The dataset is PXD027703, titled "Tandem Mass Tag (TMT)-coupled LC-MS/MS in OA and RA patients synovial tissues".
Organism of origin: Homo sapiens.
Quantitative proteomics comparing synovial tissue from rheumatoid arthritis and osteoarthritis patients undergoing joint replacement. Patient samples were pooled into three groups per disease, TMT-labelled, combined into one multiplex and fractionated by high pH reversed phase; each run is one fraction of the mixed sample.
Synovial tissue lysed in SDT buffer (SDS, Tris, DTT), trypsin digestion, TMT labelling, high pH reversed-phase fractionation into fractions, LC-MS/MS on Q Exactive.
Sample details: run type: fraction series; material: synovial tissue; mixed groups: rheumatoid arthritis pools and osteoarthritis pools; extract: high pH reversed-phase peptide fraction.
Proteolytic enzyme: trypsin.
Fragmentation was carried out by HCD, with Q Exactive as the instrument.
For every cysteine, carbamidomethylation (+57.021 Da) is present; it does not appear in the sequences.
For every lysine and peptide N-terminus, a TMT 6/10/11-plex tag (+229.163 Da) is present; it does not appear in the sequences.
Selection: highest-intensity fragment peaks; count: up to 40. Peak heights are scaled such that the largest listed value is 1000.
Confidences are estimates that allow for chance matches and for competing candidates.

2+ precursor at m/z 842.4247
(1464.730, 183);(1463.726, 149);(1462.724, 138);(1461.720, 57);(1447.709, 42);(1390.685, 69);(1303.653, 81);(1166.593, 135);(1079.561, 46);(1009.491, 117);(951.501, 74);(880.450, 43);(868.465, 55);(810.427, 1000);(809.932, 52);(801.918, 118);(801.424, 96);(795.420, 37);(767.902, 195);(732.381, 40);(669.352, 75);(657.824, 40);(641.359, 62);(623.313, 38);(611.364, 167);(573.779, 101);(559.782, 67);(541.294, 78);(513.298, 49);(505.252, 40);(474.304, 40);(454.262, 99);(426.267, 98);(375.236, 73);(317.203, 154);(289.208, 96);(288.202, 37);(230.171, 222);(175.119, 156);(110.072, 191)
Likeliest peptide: SHSQM(+15.99)QEHVSLR (confident)
Formula: C66[13C]4H115N22[15N]O23S | Bonds covered: 10 of 11 | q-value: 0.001 | Source protein: Collagen alpha-1(VI) chain (COL6A1, P12109) | Residues: 666-677 | Protein's organism: Homo sapiens | Termini: one end was not made by the enzyme
Peak identities: [(175.119, "y1"), (288.202, "y2"), (375.236, "y3"), (474.304, "y4"), (611.364, "y5"), (868.465, "y7"), (317.203, "b1"), (454.262, "b2"), (541.294, "b3"), (669.352, "b4"), (951.501, "y8-CH4SO"), (1079.561, "y9-CH4SO"), (1166.593, "y10-CH4SO"), (1303.653, "y11-CH4SO"), (880.450, "b6-CH4SO"), (1009.491, "b7-CH4SO"), (289.208, "a1"), (426.267, "a2"), (513.298, "a3"), (641.359, "a4"), (810.427, "precursor-CH4SO^2"), (110.072, "H immonium"), (230.171, "intact tag")]